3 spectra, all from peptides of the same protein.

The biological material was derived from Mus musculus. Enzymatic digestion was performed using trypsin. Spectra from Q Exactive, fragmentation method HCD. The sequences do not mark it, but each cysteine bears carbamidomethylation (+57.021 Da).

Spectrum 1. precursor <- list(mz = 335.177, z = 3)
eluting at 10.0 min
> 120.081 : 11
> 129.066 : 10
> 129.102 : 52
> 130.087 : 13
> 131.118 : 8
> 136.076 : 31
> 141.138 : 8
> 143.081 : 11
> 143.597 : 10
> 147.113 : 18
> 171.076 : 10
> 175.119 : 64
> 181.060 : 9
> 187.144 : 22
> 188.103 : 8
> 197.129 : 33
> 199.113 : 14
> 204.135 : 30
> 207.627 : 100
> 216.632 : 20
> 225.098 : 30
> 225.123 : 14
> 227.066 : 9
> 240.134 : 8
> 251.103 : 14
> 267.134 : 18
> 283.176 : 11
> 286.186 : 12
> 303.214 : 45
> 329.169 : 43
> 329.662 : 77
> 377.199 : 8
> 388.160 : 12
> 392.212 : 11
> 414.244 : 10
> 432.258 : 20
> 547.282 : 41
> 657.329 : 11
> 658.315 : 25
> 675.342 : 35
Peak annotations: y2-NH3^2+ = 143.597, y1 = 175.119, a2 = 188.103, y3-H2O^2+ = 207.627, y3^2+ = 216.632, y2-NH3 = 286.186, y2 = 303.214, y5-NH3^2+ = 329.662, y3-H2O = 414.244, y3 = 432.258, y4 = 547.282, y5-H2O = 657.329, y5-NH3 = 658.315, y5 = 675.342
Matches:
* NTLQDEKR (0.99)

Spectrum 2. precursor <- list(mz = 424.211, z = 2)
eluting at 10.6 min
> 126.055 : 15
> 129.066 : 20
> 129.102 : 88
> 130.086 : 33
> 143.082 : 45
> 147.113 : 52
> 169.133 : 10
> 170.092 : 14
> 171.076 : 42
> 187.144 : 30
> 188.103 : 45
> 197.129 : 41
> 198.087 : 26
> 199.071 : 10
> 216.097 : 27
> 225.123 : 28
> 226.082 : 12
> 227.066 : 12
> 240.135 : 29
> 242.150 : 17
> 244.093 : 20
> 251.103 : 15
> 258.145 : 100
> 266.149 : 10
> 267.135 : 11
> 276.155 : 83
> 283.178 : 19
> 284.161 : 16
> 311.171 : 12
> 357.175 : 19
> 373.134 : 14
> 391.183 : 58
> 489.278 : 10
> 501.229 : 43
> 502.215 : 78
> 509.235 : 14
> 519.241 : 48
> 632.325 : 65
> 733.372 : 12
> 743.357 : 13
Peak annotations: y1-H2O = 129.102, y1-NH3 = 130.086, y1 = 147.113, a2 = 188.103, b2-H2O = 198.087, b2-NH3 = 199.071, b2 = 216.097, internal LQ = 242.150, internal QD = 244.093, y2-H2O = 258.145, y2 = 276.155, b3-H2O = 311.171, internal LQD = 357.175, internal QDE = 373.134, y3 = 391.183, y4-H2O = 501.229, y4-NH3 = 502.215, y4 = 519.241, y5 = 632.325, y6 = 733.372
Matches:
* NTLQDEK (0.99)

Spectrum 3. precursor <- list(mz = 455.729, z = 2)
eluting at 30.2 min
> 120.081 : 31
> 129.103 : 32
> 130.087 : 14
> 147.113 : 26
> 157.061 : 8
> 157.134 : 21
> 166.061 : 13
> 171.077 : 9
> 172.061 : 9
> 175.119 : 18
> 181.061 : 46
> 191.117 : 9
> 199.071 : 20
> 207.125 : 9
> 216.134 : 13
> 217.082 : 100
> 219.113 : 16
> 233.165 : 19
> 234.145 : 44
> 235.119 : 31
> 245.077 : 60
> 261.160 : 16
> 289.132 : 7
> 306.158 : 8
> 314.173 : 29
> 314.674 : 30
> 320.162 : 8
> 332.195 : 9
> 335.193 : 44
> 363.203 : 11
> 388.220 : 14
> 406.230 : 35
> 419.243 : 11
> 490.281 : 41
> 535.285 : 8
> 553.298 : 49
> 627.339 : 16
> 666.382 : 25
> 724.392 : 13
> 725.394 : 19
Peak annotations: immonium F = 120.081, y1-H2O = 129.103, y1-NH3 = 130.087, y1 = 147.113, internal FA-CO = 191.117, y2-H2O = 216.134, a2 = 217.082, internal FA = 219.113, internal IF-CO = 233.165, y2 = 234.145, b2 = 245.077, internal IF = 261.160, internal FAT = 320.162, internal IFA = 332.195, y3 = 335.193, y4-H2O = 388.220, y4 = 406.230, y5-H2O = 535.285, y5 = 553.298, y6 = 666.382
Matches:
* DEIFATSK (0.99)

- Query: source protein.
  Myosin-11 (Myh11, O08638).